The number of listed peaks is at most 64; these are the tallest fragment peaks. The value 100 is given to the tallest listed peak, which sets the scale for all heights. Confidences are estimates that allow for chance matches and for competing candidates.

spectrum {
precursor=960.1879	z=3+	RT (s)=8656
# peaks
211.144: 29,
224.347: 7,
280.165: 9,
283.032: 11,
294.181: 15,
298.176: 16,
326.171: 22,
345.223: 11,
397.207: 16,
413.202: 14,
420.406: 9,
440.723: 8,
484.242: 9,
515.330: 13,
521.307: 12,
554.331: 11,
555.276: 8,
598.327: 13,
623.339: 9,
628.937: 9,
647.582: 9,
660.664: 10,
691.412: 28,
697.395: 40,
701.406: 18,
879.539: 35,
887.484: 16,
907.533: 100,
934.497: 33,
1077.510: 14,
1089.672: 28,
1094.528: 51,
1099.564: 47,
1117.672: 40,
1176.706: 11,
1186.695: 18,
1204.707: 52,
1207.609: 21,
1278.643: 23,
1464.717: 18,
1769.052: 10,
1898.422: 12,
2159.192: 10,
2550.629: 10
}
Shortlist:
* VINRDVPLPISPIDAALC(cam)GADGINLFK 0.99
Mods: carbamidomethylation on C18 | Molecular formula: C129H212N34O38S | Matched intensity: 74% | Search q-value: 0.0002 | Protein: Hemopexin (hpxb, A0A671UBA2) | Neutral mass: 2877.542 Da | Residues whose order the peaks leave open: V1-D5, P7-L8, P9-I10, P12-I13, D14-A15, G19-D21, G22-I23, N24-L25, F26-K27
Labelled peaks:
* 211.144 = int(PL)
* 280.165 = int(PIS-H2O)
* 294.181 = y2
* 298.176 = int(PIS)
* 326.171 = int(PID)
* 397.207 = int(PIDA)
* 413.202 = int(SPID)
* 521.307 = y4
* 598.327 = b5
* 623.339 = int(PISPID)
* 691.412 = y6
* 697.395 = b6
* 879.539 = a8
* 907.533 = b8
* 934.497 = y9
* 1077.510 = y10-NH3
* 1089.672 = a10
* 1094.528 = y10
* 1117.672 = b10
* 1176.706 = a11
* 1186.695 = b11-H2O
* 1204.707 = b11
* 1207.609 = y11
* 1278.643 = y12
* 1464.717 = y14

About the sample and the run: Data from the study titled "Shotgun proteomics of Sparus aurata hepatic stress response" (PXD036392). Source species: Sparus aurata. The sample: material: liver; trial: net handling; time: 45 days. Protein digestion was performed with trypsin. The spectra were recorded on Q Exactive.